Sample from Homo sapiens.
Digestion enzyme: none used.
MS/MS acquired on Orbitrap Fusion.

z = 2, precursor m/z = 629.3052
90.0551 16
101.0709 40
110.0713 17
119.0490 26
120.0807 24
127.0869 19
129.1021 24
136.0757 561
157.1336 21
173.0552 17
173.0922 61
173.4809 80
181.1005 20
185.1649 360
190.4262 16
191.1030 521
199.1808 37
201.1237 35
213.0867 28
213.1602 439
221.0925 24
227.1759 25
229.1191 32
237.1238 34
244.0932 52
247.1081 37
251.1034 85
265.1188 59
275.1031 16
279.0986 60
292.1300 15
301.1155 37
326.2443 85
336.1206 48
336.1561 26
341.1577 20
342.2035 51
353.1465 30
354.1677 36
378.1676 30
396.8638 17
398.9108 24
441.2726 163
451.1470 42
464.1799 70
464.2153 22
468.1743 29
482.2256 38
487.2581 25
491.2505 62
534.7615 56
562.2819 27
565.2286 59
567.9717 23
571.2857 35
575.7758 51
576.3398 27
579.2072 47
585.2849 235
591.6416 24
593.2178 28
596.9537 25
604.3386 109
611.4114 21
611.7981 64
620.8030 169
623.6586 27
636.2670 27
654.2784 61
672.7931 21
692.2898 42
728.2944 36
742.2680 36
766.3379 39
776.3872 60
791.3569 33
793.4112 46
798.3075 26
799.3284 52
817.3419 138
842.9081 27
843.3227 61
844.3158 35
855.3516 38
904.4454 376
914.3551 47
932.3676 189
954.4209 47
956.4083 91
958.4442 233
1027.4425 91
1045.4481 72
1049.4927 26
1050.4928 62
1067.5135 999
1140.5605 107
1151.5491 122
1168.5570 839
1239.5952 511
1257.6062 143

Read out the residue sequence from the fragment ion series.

The precursor's neutral mass is 1256.596 Da, given m/z 629.3052 and charge 2+.

Start at 19.018 (water plus a proton) and follow the y series from the C-terminus:
y1 90.0551: +71.0373 = A
y2 191.1030: +101.0479 = T
y3 354.1677: +163.0647 = Y
y4 482.2256: +128.0579 = Q
y6 654.2784: +172.0528 = a gap that could be D + G
y7 817.3419: +163.0635 = Y
y8 932.3676: +115.0257 = D
y9 1045.4481: +113.0805 = L/I
From the last y ion to the whole peptide (MH+): 212.16 = a gap that could be L/I + V

From a start of one proton (1.007), the b ions read from the N-terminal end:
b2 213.1602: +212.1529 = a gap that could be L/I + V
b3 326.2443: +113.0841 = L/I
b4 441.2726: +115.0283 = D
b5 604.3386: +163.0660 = Y
b7 776.3872: +172.0486 = a gap that could be D + G
b8 904.4454: +128.0582 = Q
b9 1067.5135: +163.0681 = Y
b10 1168.5570: +101.0435 = T
Last b ion to MH+ minus water: 71.04 = A

Reading, N- to C-terminus: (212.1529 Da)LDY(172.0486 Da)QYTA (unresolved stretches are given as masses). Each L may be isoleucine.

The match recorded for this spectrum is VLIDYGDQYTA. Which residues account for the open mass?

Gap 212.1529 -> VL (212.152)
Gap 172.0486 -> GD (172.048)
Total: 1256.592 Da calculated, 1256.596 Da from the precursor.

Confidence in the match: 0.99
Fragment matches:
m/z 1067.5135: b9
m/z 1168.5570: b10
m/z 136.0757: immonium Y
m/z 191.1030: y2
m/z 213.1602: b2
m/z 904.4454: b8
m/z 185.1649: a2
m/z 932.3676: y8
m/z 441.2726: b4
m/z 1257.6062: precursor
m/z 817.3419: y7
m/z 604.3386: b5
m/z 1140.5605: a10
m/z 1027.4425: y9-H2O
m/z 326.2443: b3
m/z 251.1034: int(DY-CO)
m/z 1045.4481: y9
m/z 464.1799: int(YGDQ)
m/z 1050.4928: b9-NH3
m/z 173.0922: y2-H2O
m/z 654.2784: y6
m/z 279.0986: int(DY)
m/z 776.3872: b7
m/z 265.1188: int(YT)
m/z 244.0932: int(DQ)
m/z 799.3284: y7-H2O
m/z 342.2035: int(LID)
m/z 336.1206: int(DYG)
m/z 914.3551: y8-H2O
m/z 451.1470: int(DYGD)
m/z 101.0709: immonium Q
m/z 482.2256: y4
m/z 301.1155: int(GDQ)
m/z 199.1808: int(LI-CO)
m/z 247.1081: int(YT-H2O)
m/z 354.1677: y3
m/z 201.1237: int(ID-CO)
m/z 237.1238: int(YT-CO)
m/z 229.1191: int(ID)
m/z 576.3398: a5
m/z 636.2670: y6-H2O
m/z 336.1561: y3-H2O
m/z 1049.4927: b9-H2O
m/z 227.1759: int(LI)
m/z 221.0925: int(YG)
m/z 464.2153: y4-H2O
m/z 173.0552: int(GD)
m/z 90.0551: y1
m/z 292.1300: int(QY)